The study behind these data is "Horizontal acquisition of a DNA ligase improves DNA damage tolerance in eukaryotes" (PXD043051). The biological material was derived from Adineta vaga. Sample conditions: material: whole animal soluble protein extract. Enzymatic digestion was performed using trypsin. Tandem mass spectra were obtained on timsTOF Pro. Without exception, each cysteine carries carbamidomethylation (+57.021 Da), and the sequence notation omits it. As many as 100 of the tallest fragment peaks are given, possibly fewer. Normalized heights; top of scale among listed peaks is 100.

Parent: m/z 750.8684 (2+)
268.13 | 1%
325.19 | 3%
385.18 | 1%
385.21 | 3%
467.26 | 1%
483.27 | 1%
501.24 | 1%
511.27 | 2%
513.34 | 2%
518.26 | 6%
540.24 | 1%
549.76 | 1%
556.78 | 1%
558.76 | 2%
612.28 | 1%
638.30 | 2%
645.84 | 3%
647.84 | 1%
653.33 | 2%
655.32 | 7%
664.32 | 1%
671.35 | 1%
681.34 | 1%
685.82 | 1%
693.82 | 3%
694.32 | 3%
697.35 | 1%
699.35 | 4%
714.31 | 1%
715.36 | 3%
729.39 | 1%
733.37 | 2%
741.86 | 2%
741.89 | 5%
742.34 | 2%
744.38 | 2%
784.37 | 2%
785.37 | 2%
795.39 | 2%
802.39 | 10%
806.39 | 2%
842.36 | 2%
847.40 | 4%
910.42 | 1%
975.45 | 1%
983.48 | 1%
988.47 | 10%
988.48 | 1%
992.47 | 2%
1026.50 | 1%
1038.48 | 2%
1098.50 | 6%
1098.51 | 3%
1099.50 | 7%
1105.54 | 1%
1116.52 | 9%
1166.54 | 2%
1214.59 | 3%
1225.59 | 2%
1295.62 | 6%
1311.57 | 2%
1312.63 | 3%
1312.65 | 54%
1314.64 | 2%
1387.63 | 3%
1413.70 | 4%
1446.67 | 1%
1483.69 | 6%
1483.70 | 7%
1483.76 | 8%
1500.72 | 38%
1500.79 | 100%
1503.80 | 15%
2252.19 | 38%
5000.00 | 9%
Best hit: STPVQWFHDQQK [very strong]
Mods: none; Molecular formula: C68H97N19O20; Monoisotopic mass: 1499.7157 Da; Precursor mass error: +4.3 ppm; Explained intensity: 42%; Cleavages seen: 8 of 11; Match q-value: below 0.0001; Observed mass: 1499.722 Da; Order not shown by the fragments: P3-V4, Q10-K12
Ion assignments:
1312.65  y10
1500.72  precursor
802.39  y6
988.47  y7
1116.52  y8
1099.50  y8-NH3
655.32  y5
1295.62  y10-NH3
1098.50  b9
518.26  y4
1413.70  y11
699.35  b6
1098.51  y8-H2O
385.21  b4
325.19  int(PVQ)
741.86  precursor-H2O(2+)
785.37  y6-NH3
558.76  y8(2+)
638.30  y5-NH3
795.39  int(PVQWFH)
511.27  int(PVQW)
549.76  b9(2+)
681.34  b6-H2O
983.48  b8
671.35  a6
268.13  b3-H2O
501.24  y4-NH3